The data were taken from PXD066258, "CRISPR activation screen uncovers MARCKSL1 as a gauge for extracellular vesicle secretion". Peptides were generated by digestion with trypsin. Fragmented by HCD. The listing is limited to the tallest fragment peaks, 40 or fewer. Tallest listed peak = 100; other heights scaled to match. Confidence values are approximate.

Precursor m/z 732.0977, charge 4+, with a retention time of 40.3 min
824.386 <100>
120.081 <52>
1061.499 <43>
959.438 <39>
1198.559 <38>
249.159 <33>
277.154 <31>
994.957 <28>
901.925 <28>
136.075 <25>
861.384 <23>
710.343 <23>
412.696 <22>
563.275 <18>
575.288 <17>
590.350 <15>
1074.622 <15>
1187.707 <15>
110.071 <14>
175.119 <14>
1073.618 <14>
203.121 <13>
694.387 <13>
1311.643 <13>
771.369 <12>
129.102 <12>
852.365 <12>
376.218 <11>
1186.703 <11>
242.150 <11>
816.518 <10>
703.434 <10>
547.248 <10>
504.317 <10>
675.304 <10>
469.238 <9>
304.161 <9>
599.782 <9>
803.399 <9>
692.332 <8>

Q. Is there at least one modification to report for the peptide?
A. No modification to report.

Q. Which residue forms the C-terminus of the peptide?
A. The residue is arginine (R).

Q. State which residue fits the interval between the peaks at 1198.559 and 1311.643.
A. Gap 113.084: leucine or isoleucine (L/I), residue mass 113.084.

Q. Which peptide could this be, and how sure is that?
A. QRFMFNIADGGFTELHSLWQNEER
Match probability: 0.99
Other possibilities: none close

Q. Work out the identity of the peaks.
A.
110.071	imm H
120.081	imm F
175.119	y1
304.161	y2
412.696	b6++
469.238	b7++
547.248	y4
563.275	b4
599.782	y9++
675.304	y5
692.332	b5-H2O
710.343	b5
771.369	y12++
824.386	b6
861.384	y6
901.925	y15++
959.438	y16++
994.957	y17++
1061.499	y8
1198.559	y9
1311.643	y10

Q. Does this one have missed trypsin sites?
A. Uncut after R2; total 1.